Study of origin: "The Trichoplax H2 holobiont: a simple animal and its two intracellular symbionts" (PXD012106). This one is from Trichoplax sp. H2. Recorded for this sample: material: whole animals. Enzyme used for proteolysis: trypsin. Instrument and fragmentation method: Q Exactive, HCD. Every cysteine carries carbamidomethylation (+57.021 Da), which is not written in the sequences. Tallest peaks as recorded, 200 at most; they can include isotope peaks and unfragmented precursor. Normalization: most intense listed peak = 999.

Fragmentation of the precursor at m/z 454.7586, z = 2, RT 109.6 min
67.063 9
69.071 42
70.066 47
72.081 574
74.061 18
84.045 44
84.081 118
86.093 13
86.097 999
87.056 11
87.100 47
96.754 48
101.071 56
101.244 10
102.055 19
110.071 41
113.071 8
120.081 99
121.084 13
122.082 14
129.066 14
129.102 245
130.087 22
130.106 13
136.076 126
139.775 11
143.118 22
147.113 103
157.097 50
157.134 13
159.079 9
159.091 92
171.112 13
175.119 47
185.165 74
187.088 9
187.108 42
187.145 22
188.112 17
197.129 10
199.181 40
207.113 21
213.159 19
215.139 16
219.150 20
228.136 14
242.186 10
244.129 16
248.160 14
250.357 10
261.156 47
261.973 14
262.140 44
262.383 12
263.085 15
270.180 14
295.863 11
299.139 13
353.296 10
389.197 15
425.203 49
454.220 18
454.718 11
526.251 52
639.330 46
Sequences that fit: {"VGIITYDK": "near certain, 99%"}
PTMs: none | Formula: C42H69N9O13 | Explained intensity: 70% | Bonds covered: 6 of 7 | Protein: Protein transport protein Sec24C (TRIADDRAFT_29202, B3S4Q3) | Location: 459-466 | Order not fixed by the main ion series: V1-G2
What each peak is: 72.081 imm. V, 74.061 imm. T, 84.081 imm. K-17, 86.097 imm. L/I, 87.100 imm. L/I isotope, 129.102 a2, 130.087 y1-17, 130.106 a2 isotope, 136.076 imm. Y, 143.118 internal GI-28, 147.113 y1, 157.097 b2, 171.112 internal GI, 187.145 internal IT-28, 197.129 internal IT-18, 215.139 internal IT, 242.186 a3, 244.129 y2-18, 262.140 y2, 270.180 b3, 425.203 y3, 526.251 y4, 639.330 y5